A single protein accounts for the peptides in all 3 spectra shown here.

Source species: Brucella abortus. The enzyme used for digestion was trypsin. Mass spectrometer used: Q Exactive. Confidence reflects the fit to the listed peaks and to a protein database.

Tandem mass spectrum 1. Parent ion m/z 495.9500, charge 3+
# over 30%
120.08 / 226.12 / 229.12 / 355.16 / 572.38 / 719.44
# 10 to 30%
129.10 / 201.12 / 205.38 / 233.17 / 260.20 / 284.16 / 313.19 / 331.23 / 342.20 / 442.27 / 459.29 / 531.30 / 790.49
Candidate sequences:
#1 VEIPQEAFIQALK	0.99
Interpreted peaks: 120.08 (Imm-F) | 129.10 (y1-H2O+) | 201.12 (a2+) | 226.12 (int(PQ)) | 229.12 (b2+) | 260.20 (y2+) | 313.19 (int(IQA)) | 331.23 (y3+) | 342.20 (b3+) | 355.16 (int(PQE)) | 442.27 (y4-NH3+) | 459.29 (y4+) | 572.38 (y5+) | 719.44 (y6+) | 790.49 (y7+)

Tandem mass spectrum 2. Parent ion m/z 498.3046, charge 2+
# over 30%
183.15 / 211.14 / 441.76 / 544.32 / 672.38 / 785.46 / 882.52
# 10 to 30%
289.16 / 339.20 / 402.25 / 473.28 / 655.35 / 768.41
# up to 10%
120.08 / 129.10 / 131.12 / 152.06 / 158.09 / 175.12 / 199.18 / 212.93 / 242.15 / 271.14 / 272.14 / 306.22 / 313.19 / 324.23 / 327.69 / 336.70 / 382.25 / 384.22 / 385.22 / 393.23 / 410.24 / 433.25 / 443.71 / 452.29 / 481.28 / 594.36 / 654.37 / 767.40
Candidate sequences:
#1 IPIQAAIGGR	0.99
Interpreted peaks: 158.09 (y1-NH3+) | 175.12 (y1+) | 183.15 (a2+) | 211.14 (b2+) | 242.15 (int(IQ)) | 271.14 (int(QAA)) | 272.14 (y3-NH3+) | 289.16 (y3+) | 306.22 (b3-H2O+) | 313.19 (int(IQA)) | 324.23 (b3+) | 336.70 (y7++) | 339.20 (int(PIQ)) | 384.22 (int(IQAA)) | 385.22 (y4-NH3+) | 393.23 (y8++) | 402.25 (y4+) | 410.24 (int(PIQA)) | 433.25 (y9-NH3++) | 441.76 (y9++) | 452.29 (b4+) | 473.28 (y5+) | 481.28 (int(PIQAA)) | 544.32 (y6+) | 594.36 (b6+) | 655.35 (y7-NH3+) | 672.38 (y7+) | 785.46 (y8+) | 882.52 (y9+)

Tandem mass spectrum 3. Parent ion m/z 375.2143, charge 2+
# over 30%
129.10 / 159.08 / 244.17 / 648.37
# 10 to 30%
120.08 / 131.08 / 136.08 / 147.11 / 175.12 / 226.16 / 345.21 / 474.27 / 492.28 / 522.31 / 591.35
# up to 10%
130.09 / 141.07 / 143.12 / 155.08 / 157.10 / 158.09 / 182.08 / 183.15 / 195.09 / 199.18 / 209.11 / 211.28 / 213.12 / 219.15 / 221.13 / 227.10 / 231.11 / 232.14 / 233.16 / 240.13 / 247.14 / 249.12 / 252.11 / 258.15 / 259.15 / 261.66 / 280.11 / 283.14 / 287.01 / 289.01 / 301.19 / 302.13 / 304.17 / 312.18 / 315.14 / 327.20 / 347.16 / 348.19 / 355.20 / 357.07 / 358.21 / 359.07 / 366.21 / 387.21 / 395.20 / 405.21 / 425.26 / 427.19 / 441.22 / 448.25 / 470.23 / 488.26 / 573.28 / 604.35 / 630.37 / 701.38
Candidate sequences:
#1 TGVFTPK	0.99
Interpreted peaks: 120.08 (Imm-F) | 129.10 (y1-H2O+) | 130.09 (y1-NH3+) | 131.08 (a2+) | 141.07 (b2-H2O+) | 147.11 (y1+) | 157.10 (int(GV)) | 159.08 (b2+) | 219.15 (int(VF-CO)) | 221.13 (int(FT-CO)) | 226.16 (y2-H2O+) | 231.11 (int(FT-H2O)) | 240.13 (b3-H2O+) | 244.17 (y2+) | 247.14 (int(VF)) | 249.12 (int(FT)) | 258.15 (b3+) | 304.17 (int(GVF)) | 327.20 (y3-H2O+) | 345.21 (y3+) | 348.19 (int(VFT)) | 366.21 (prec-H2O++) | 387.21 (b4-H2O+) | 405.21 (b4+) | 474.27 (y4-H2O+) | 488.26 (b5-H2O+) | 492.28 (y4+) | 591.35 (y5+) | 630.37 (y6-H2O+) | 648.37 (y6+)

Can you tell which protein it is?
Elongation factor 4 (lepA, Q576S5).

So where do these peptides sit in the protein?
TGVFTPK (242-248), IPIQAAIGGR (531-540), VEIPQEAFIQALK (586-598).

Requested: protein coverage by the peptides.
Out of 602 residues, 30; that is 5%.